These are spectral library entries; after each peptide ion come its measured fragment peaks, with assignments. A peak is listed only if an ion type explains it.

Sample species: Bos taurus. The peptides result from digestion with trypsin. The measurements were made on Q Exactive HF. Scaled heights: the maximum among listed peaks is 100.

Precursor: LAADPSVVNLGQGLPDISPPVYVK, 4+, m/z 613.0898
185.0918		20 PS internal
185.1287		44 b2
186.0881		13 GQ internal
201.1233		14 IS internal
213.0875		56 DP internal
214.1183		11 VN internal
228.1346		16 NL internal
243.1087		25 GQG internal
256.1643		10 b3
266.1503		10 PSV-H2O internal
284.1621		12 PSV internal
294.1816		13 PPV internal
298.1744		8 ISP internal
299.1722		11 LGQ internal
326.1714		8 LPD internal
351.7118		30 y6(2+)
371.1915		18 b4
409.2408		10 y3
413.2028		14 PDIS internal
457.2414		10 PPVY internal
537.2681		9 b6-H2O
555.2745		11 b6
556.3142		15 PPVYV internal
557.8069		23 y10(2+)
605.3677		27 y5
636.3281		11 b7-H2O
654.3439		36 b7
702.4172		100 y6
753.4096		15 b8
789.4509		58 y7
867.4652		22 b9
902.5344		18 y8
1017.5492		14 y9
1114.6117		67 y10
1222.6318		10 b13
How sure: very high

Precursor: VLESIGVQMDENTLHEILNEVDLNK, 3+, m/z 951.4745
201.1235		25 SI internal
213.1593		81 b2
215.1393		15 TL internal
228.1339		22 VQ internal
243.1329		21 LE internal
261.1557		53 y2
285.1555		14 GVQ internal
342.2030		23 b3
374.2373		21 y3
411.2238		43 b4-H2O
429.2376		30 b4
489.2628		49 y4
524.3108		18 b5-H2O
944.5090		28 y8
946.4638		15 b17-NH3(2+)
1013.9812		25 y17(2+)
1057.5826		21 y9
1069.0074		20 y18-H2O(2+)
1069.5094		47 y18-NH3(2+)
1078.0168		33 y18(2+)
1127.5419		18 y19(2+)
1147.5480		16 y20-NH3(2+)
1156.0706		100 y20(2+)
1186.6125		32 y10
1212.5969		25 y21(2+)
1256.1135		38 y22(2+)
1311.6414		22 y23-H2O(2+)
1320.6368		22 y23(2+)
1323.6930		28 y11
1368.6749		17 y24-NH3(2+)
1436.7390		23 y12
How sure: high

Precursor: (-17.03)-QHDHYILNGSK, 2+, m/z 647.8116
110.0711		46 imm(H)
129.1026		70 y1-H2O
147.1134		93 y1
221.1053		45 a2
234.1450		100 y2
291.1672		75 y3
364.1237		63 b3
405.2071		40 y4
473.1875		65 a4
501.1821		59 b4
518.2969		43 y5
523.7591		46 y9(2+)
631.3743		52 y6
639.3033		69 parent-NH3(2+)
664.2459		89 b5
777.3318		47 b6
How sure: very high